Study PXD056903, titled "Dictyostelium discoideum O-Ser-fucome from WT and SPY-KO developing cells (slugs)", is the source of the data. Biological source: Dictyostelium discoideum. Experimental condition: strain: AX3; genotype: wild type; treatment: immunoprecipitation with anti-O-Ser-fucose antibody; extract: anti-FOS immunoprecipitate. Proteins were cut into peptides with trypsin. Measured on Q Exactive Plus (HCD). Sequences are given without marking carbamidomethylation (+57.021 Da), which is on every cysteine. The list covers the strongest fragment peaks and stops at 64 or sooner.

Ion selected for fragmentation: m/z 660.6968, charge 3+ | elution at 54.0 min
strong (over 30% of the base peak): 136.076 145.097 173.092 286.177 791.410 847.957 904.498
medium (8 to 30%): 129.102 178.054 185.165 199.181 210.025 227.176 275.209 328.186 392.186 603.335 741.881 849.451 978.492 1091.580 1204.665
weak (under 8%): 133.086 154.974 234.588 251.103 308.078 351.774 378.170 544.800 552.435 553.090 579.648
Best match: TALLVDYIIEAETCLKK (0.99)
Modifications: only the fixed ones; Calculated monoisotopic mass: 1979.0649 Da; Intensity explained: 85%; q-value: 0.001; Measured neutral mass: 1979.069 Da
Labelled peaks:
- y2 +KK, 275.209
- y7, 849.451
- y8 +E, 978.492
- y9 +I, 1091.580
- y10 +I, 1204.665
- y12^2+ +DY, 741.881
- y13^2+ +V, 791.410
- y14^2+ +L, 847.957
- y15^2+ +L, 904.498
- y15^3+, 603.335
- b2 +TA, 173.092
- b3 +L, 286.177
- y1-H2O, 129.102
- a2, 145.097
- int(LL-CO), 199.181
- int(LL), 227.176
- int(LVD), 328.186
- int(VDY), 378.170
- int(DYI), 392.186
- immonium Y, 136.076